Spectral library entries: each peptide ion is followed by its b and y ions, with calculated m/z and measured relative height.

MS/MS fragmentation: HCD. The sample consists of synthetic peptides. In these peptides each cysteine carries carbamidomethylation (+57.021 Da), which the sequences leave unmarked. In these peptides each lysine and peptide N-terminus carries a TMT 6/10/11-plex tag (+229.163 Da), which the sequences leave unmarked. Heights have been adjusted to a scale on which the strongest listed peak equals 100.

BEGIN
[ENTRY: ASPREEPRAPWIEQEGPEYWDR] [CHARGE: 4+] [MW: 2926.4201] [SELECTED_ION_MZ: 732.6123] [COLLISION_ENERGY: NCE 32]
175.119:100.0 (y1)
290.146:10.5 (y2)
321.200:21.1 (b4(2+))
384.882:26.3 (b8(3+))
385.722:10.5 (b5(2+))
388.239:5.3 (b2)
408.561:5.3 (b9(3+))
433.196:21.1 (y6(2+))
450.243:79.0 (b6(2+))
461.706:10.5 (y7(2+))
476.225:21.1 (y3)
502.939:21.1 (b11(3+))
540.633:21.1 (b12(3+))
576.820:5.3 (b8(2+))
583.648:68.4 (b13(3+))
626.334:47.4 (b14(3+))
639.289:47.4 (y4)
669.348:84.2 (b15(3+))
688.355:57.9 (b16(3+))
720.706:10.5 (b17(3+))
753.904:10.5 (b11(2+))
763.720:57.9 (b18(3+))
768.331:15.8 (y5)
810.446:5.3 (b12(2+))
818.075:15.8 (b19(3+))
865.384:26.3 (y6)
874.968:10.5 (b13(2+))
918.443:36.8 (b21(3+))
922.405:47.4 (y7)
1003.518:10.5 (b15(2+))
1014.982:21.1 (y16(2+))
1032.029:10.5 (b16(2+))
1051.448:15.8 (y8)
1145.077:5.3 (b18(2+))
1179.506:10.5 (y9)
END

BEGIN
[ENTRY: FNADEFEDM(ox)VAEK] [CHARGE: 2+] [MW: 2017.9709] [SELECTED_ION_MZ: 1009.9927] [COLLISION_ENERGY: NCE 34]
376.276:84.6 (y1)
377.239:38.5 (b1)
491.282:30.8 (b2)
505.318:38.5 (y2)
562.319:23.1 (b3)
576.355:53.9 (y3)
675.424:15.4 (y4)
677.346:100.0 (b4)
806.388:38.5 (b5)
822.459:23.1 (y5)
937.486:7.7 (y6)
953.457:23.1 (b6)
1082.499:23.1 (b7)
1197.526:53.9 (b8)
1342.640:7.7 (y9)
END

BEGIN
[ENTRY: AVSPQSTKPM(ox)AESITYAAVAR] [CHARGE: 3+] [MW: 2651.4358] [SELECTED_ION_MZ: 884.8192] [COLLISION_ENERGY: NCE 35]
175.119:37.7 (y1)
246.156:7.6 (y2)
301.207:100.0 (b1)
345.224:3.8 (y3)
400.276:86.8 (b2)
416.262:5.7 (y4)
487.308:69.8 (b3)
629.382:81.2 (b8(2+))
650.362:11.3 (y6)
677.908:3.8 (b9(2+))
712.419:15.1 (b5)
751.410:15.1 (y7)
786.945:1.9 (b11(2+))
799.451:11.3 (b6)
851.466:3.8 (b12(2+))
864.494:37.7 (y8)
876.979:7.6 (y14(2+))
894.982:3.8 (b13(2+))
900.499:13.2 (b7)
927.503:1.9 (y15(2+))
951.526:30.2 (y9)
1002.048:3.8 (b15(2+))
1080.568:18.9 (y10)
1083.575:5.7 (y18(2+))
1127.091:1.9 (y19(2+))
1151.605:22.6 (y11)
1176.625:1.9 (y20(2+))
1257.757:5.7 (b8)
1395.694:9.4 (y13)
END

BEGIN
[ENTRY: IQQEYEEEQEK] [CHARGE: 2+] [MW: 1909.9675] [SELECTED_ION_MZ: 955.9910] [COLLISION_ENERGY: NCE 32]
343.254:100.0 (b1)
376.276:86.0 (y1)
471.313:64.0 (b2)
505.318:35.0 (y2)
599.371:33.0 (b3)
633.377:42.0 (y3)
728.414:50.0 (b4)
762.419:30.0 (y4)
784.867:1.0 (y10(2+))
891.477:50.0 (b5)
1020.520:42.0 (b6)
1149.562:19.0 (b7)
1183.568:27.0 (y7)
1278.605:18.0 (b8)
1312.611:15.0 (y8)
1406.664:11.0 (b9)
1440.669:14.0 (y9)
1535.706:16.0 (b10)
1568.728:22.0 (y10)
END

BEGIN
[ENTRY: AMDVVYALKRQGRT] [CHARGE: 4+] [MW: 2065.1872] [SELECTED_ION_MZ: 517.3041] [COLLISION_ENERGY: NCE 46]
301.207:12.0 (b1)
333.188:2.0 (y3)
432.248:12.0 (b2)
441.268:1.0 (y9(3+))
461.247:4.0 (y4)
474.291:3.0 (y10(3+))
507.314:3.0 (y11(3+))
547.275:100.0 (b3)
579.867:2.0 (y8(2+))
597.683:3.0 (b12(3+))
646.343:33.0 (b4)
661.399:4.0 (y9(2+))
710.933:3.0 (y10(2+))
745.412:12.0 (b5)
760.467:2.0 (y11(2+))
817.981:2.0 (y12(2+))
883.501:3.0 (y13(2+))
908.475:2.0 (b6)
END

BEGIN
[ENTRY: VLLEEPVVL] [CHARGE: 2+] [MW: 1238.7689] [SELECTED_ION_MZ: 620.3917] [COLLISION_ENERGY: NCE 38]
132.102:3.0 (y1)
231.170:20.0 (y2)
329.239:12.0 (b1)
330.239:2.0 (y3)
427.292:2.0 (y4)
442.323:19.0 (b2)
555.407:24.0 (b3)
684.449:38.0 (b4)
813.492:100.0 (b5)
910.545:13.0 (b6)
911.545:8.0 (y8)
1009.613:14.0 (b7)
END

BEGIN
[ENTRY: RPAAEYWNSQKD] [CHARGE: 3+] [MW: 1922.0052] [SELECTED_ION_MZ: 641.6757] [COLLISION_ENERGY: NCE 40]
134.045:2.0 (y1)
193.639:3.0 (b1(2+))
277.684:5.0 (b3(2+))
313.203:7.0 (b4(2+))
377.724:100.0 (b5(2+))
386.271:30.0 (b1)
459.256:45.0 (b6(2+))
491.303:60.0 (y2)
552.295:29.0 (b7(2+))
554.361:4.0 (b3)
609.317:32.0 (b8(2+))
619.361:27.0 (y3)
625.398:6.0 (b4)
652.833:9.0 (b9(2+))
706.393:58.0 (y4)
716.862:4.0 (b10(2+))
754.441:58.0 (b5)
820.436:51.0 (y5)
917.504:35.0 (b6)
1006.516:7.0 (y6)
1103.583:6.0 (b7)
1217.626:4.0 (b8)
1304.658:3.0 (b9)
END

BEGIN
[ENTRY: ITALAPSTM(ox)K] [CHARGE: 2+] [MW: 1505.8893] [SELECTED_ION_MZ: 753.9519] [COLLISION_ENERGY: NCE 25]
343.254:50.0 (b1)
515.339:25.0 (b3)
628.423:50.0 (b4)
699.460:100.0 (b5)
808.444:75.0 (y5)
879.481:25.0 (y6)
END

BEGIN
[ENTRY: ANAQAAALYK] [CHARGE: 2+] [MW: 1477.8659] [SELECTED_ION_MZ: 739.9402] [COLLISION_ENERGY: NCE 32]
301.207:60.0 (b1)
376.276:99.0 (y1)
415.250:66.0 (b2)
486.287:58.0 (b3)
539.339:100.0 (y2)
614.346:98.0 (b4)
652.423:62.0 (y3)
685.383:84.0 (b5)
723.460:79.0 (y4)
756.420:80.0 (b6)
794.497:85.0 (y5)
827.457:98.0 (b7)
865.534:82.0 (y6)
940.541:88.0 (b8)
993.593:49.0 (y7)
1064.630:33.0 (y8)
1103.605:42.0 (b9)
1178.673:52.0 (y9)
END

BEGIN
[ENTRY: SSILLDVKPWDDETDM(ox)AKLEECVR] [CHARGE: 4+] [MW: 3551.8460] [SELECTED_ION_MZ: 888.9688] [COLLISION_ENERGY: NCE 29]
175.119:17.7 (y1)
317.202:5.9 (b1)
404.234:11.8 (b2)
434.218:11.8 (y3)
517.318:17.7 (b3)
563.261:11.8 (y4)
617.345:11.8 (y8(2+))
630.402:23.5 (b4)
657.924:94.1 (b8(2+))
690.862:23.5 (y9(2+))
743.486:11.8 (b5)
805.387:11.8 (y6)
857.003:29.4 (b11(2+))
858.513:100.0 (b6)
863.421:11.8 (y12(2+))
899.121:35.3 (y18(3+))
914.516:29.4 (b12(2+))
920.935:11.8 (y13(2+))
957.582:11.8 (b7)
979.038:11.8 (b13(2+))
1087.075:23.5 (b15(2+))
1120.014:29.4 (y16(2+))
1126.919:5.9 (b23(3+))
END

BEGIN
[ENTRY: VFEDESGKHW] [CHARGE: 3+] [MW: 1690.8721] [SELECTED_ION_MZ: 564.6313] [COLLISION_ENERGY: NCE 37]
205.097:14.0 (y1)
329.239:22.0 (b1)
342.156:33.0 (y2)
350.211:4.0 (y3(2+))
378.721:7.0 (y4(2+))
422.237:14.0 (y5(2+))
476.307:23.0 (b2)
486.759:5.0 (y6(2+))
544.272:4.0 (y7(2+))
605.350:33.0 (b3)
675.869:91.0 (b8(2+))
682.328:11.0 (y9(2+))
699.414:6.0 (y3)
720.377:100.0 (b4)
744.398:9.0 (b9(2+))
756.435:14.0 (y4)
843.467:11.0 (y5)
849.419:27.0 (b5)
936.451:6.0 (b6)
972.510:7.0 (y6)
993.473:8.0 (b7)
END

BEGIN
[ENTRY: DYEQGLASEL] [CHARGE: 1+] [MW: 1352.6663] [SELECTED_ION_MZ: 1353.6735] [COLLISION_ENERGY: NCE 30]
345.197:27.0 (b1)
508.260:22.0 (b2)
637.303:63.0 (b3)
717.378:3.0 (y7)
765.362:64.0 (b4)
822.383:62.0 (b5)
846.420:1.0 (y8)
935.467:100.0 (b6)
1006.504:93.0 (b7)
1009.484:2.0 (y9)
1093.536:41.0 (b8)
1222.579:53.0 (b9)
END

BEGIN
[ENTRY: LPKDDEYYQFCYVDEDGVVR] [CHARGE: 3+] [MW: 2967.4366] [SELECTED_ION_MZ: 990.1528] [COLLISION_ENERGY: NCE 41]
175.119:43.0 (y1)
274.187:6.0 (y2)
343.254:41.0 (b1)
373.256:2.0 (y3)
399.286:2.0 (b3(2+))
430.277:100.0 (y4)
456.800:24.0 (b4(2+))
514.313:48.0 (b5(2+))
545.304:11.0 (y5)
578.834:29.0 (b6(2+))
660.366:18.0 (b7(2+))
674.347:27.0 (y6)
741.898:10.0 (b8(2+))
789.374:8.0 (y7)
805.927:12.0 (b9(2+))
879.461:3.0 (b10(2+))
888.442:6.0 (y8)
912.592:2.0 (b4)
959.477:2.0 (b11(2+))
1027.619:3.0 (b5)
1051.505:5.0 (y9)
1156.661:2.0 (b6)
1211.536:4.0 (y10)
1319.725:1.0 (b7)
1358.604:3.0 (y11)
END